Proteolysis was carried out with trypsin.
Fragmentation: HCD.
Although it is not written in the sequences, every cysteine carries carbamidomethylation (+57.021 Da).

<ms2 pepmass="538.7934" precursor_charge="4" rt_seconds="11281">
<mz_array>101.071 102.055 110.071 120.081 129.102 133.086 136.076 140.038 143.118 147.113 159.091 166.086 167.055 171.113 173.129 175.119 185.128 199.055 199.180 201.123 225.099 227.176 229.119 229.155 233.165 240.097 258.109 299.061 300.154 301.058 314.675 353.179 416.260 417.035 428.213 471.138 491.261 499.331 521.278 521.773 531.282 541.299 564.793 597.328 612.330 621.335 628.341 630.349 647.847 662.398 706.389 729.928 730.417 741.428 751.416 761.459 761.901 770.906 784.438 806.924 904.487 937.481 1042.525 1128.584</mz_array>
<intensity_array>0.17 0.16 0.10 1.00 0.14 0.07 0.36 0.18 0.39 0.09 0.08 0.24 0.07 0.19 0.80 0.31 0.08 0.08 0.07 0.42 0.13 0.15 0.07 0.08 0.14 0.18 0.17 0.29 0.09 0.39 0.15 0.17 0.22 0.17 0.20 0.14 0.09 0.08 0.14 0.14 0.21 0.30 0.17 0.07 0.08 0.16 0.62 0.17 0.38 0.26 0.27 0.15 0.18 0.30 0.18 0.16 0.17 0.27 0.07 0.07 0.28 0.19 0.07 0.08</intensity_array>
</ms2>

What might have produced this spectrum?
{"AVEQLAEGLLSHYLPDLQR": "99%"}

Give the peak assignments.
y(5) = 628.341; a(2) = 143.118; imm. Y = 136.076; y(1) = 175.119; b(5) = 541.299; y(6) = 741.428; y(7) = 904.487; y(12)^2 = 706.389; y(13)^2 = 770.906; y(3) = 416.260; y(4) = 531.282; b(4) = 428.213; b(2) = 171.113; internal-AEG-18 = 240.097; y(9)^2 = 564.793; imm. Q = 101.071; internal-AEG = 258.109; y(13)-18^2 = 761.901; y(10)^2 = 621.335; imm. E = 102.055; y(5)^2 = 314.675; y(8)^2 = 521.278; imm. H = 110.071; b(3) = 300.154; b(6) = 612.330; y(9) = 1128.584

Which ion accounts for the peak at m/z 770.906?
That peak, m/z 770.906, is y(13)^2: the last 13 residues (EGLLSHYLPDLQR), charge 2+.